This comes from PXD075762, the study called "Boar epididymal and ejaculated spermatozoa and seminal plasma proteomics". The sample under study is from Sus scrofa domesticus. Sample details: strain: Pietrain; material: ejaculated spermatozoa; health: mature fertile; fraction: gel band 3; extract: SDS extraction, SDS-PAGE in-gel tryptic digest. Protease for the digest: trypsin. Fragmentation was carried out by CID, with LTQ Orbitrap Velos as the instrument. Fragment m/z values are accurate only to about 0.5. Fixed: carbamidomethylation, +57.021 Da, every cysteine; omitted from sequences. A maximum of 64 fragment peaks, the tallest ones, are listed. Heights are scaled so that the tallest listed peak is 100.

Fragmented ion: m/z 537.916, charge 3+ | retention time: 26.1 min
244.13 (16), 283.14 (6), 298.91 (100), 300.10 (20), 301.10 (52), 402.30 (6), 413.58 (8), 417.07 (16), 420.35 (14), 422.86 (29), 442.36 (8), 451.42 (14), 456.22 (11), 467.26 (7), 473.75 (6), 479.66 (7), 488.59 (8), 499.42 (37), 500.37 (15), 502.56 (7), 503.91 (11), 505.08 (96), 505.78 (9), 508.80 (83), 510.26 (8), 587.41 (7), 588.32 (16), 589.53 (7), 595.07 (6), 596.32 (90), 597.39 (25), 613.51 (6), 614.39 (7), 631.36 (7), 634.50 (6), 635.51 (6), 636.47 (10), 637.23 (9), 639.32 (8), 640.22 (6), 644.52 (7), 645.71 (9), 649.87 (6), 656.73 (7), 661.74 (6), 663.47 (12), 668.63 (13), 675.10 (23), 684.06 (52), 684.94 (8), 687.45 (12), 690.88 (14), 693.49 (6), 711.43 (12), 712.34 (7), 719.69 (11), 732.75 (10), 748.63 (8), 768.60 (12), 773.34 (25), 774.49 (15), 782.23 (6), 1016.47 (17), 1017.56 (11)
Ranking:
1. RGEDEGEAGDPPGLGR (99%)
Mods: none; Elemental formula: C64H102N22O27; Matched intensity: 50%; Source protein: Calmin (CLMN, A0A8D1V7X1)
Assignments: 402.30 -> y4, 499.42 -> y5, 596.32 -> y6, 298.91 -> y6++, 711.43 -> y7, 768.60 -> y8, 420.35 -> y9++, 635.51 -> y13++, 587.41 -> b5, 773.34 -> b7, 422.86 -> b8++, 451.42 -> b9++, 1016.47 -> b10, 508.80 -> b10++, 634.50 -> b13++, 693.49 -> y7-H2O, 442.36 -> b9-H2O++, 690.88 -> b14++ or y14-H2O++, 500.37 -> y5 13C, 597.39 -> y6 13C, 712.34 -> y7 13C, 774.49 -> b7 13C, 1017.56 -> b10 13C